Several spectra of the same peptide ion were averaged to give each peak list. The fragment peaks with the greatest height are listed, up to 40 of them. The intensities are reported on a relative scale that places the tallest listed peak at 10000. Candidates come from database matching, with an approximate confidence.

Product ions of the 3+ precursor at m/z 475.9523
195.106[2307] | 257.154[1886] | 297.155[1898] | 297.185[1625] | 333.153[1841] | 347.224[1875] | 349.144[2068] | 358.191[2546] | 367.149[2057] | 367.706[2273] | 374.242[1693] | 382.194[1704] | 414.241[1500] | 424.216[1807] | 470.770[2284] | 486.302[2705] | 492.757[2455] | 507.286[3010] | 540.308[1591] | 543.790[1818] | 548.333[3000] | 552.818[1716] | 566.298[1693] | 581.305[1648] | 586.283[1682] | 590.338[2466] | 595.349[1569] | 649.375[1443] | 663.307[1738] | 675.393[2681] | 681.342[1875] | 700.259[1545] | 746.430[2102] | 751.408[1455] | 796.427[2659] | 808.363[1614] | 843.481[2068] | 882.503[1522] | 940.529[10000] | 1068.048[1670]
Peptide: KTQKPPAQLSSIK
How sure: confident
Could also be: nothing close
Mods: none; Molecular formula: C63H112N18O19; Monoisotopic mass: 1424.8351 Da; Bond coverage: 6 of 12; Stretches of unproven order: T2-K4, Q8-S10, S11-K13
Assigned peaks: 347.224 = y3; 675.393 = y6; 746.430 = y7; 843.481 = y8; 940.529 = y9; 470.770 = y9++; 649.375 = y12++; 486.302 = b4; 540.308 = b10++; 590.338 = y11-NH3++; 367.706 = b7-NH3++; 297.155 = PAQ internal; 507.286 = PPAQL internal

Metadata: Taxon: Zea mays. The peptide ions were fragmented by CID.